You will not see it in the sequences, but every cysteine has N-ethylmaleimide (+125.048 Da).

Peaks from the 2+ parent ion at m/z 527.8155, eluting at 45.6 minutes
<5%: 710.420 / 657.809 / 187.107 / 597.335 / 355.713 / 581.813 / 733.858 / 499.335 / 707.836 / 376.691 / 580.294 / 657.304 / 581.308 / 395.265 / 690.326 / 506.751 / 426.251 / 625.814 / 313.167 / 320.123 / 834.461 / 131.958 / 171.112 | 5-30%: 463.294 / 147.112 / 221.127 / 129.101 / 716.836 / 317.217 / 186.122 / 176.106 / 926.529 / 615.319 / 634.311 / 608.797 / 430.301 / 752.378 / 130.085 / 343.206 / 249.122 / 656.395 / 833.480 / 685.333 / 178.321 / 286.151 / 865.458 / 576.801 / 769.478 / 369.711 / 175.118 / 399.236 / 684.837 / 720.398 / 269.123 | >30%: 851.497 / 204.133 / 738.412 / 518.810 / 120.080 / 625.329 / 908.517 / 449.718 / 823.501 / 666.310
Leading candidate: ERLPELIGK
Certainty: 0.99
Theoretical neutral mass: 1053.6182 Da | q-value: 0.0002 | Residues the ladder does not order: P4-E5
Fragment ions: 129.101 = y1-H2O, 130.085 = y1-NH3, 147.112 = y1, 171.112 = int IG, 186.122 = y2-H2O, 187.107 = y2-NH3, 204.133 = y2, 269.123 = b2-NH3, 286.151 = b2, 313.167 = b5^2+, 317.217 = y3, 369.711 = b6^2+, 399.236 = b3, 426.251 = b7^2+, 430.301 = y4, 463.294 = y8^2+, 518.810 = precursor-H2O^2+, 597.335 = a5, 625.329 = b5, 656.395 = y6, 710.420 = a6, 720.398 = b6-H2O, 738.412 = b6, 769.478 = y7, 823.501 = a7, 833.480 = b7-H2O, 851.497 = b7, 908.517 = b8

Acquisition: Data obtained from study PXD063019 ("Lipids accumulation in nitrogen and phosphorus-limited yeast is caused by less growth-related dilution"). Species in the dataset: Yarrowia lipolytica and Rhodotorula toruloides. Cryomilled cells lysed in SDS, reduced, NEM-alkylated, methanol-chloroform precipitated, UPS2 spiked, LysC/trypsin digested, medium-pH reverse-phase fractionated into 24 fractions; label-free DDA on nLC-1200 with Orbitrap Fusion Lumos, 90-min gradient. Proteolytic enzyme: trypsin. Note that fragmentation was by HCD.